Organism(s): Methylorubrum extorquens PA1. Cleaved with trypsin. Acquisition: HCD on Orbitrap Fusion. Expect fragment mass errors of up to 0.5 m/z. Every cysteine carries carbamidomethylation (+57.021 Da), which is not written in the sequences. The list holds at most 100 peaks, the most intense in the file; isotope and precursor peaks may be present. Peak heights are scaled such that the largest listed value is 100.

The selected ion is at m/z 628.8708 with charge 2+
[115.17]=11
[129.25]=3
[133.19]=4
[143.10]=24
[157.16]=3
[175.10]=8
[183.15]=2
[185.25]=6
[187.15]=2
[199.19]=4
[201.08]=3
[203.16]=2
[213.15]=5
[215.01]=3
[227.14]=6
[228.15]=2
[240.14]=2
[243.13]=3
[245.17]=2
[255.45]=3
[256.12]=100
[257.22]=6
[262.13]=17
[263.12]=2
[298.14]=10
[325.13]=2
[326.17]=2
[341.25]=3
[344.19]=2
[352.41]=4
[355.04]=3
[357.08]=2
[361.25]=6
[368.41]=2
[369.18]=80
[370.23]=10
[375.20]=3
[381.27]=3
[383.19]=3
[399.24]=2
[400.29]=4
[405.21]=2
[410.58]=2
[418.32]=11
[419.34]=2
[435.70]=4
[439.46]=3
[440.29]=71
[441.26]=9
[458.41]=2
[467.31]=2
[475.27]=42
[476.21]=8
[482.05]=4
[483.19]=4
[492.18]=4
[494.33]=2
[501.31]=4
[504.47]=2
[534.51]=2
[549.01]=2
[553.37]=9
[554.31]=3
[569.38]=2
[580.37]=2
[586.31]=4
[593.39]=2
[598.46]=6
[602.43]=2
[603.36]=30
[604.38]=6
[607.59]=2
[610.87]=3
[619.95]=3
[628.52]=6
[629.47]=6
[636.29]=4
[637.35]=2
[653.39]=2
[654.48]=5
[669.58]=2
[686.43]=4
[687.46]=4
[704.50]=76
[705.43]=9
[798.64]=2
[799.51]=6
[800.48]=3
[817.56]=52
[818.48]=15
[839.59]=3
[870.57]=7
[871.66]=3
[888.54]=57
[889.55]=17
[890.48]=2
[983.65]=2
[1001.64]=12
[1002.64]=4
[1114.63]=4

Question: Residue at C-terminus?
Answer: That is lysine (K).

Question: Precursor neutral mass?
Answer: The expression (m/z − 1.00728) × 2 evaluates to 1255.727 Da.

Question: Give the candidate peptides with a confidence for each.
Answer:
* LLRGLTVGNDAK (fairly confident, 85%)

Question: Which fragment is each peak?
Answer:
* 199.19 = a2
* 227.14 = b2
* 440.29 = b4
* 441.26 = b4 isotope
* 553.37 = b5
* 554.31 = b5 isotope
* 586.31 = y6-NH3
* 603.36 = y6
* 604.38 = y6 isotope
* 654.48 = b6
* 686.43 = y7-H2O
* 704.50 = y7
* 705.43 = y7 isotope
* 799.51 = y8-H2O
* 817.56 = y8
* 818.48 = y8 isotope

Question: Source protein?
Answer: Polysaccharide biosynthesis tyrosine autokinase (KEC54_23165, A0AAX3WF02), residues 178 to 189 (not unique: other genes encoding it, 1).

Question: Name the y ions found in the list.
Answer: y6, y7 and y8.

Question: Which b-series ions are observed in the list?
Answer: b2, b4, b5 and b6.

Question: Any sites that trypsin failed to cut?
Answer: Yes: after R3 (1 in all).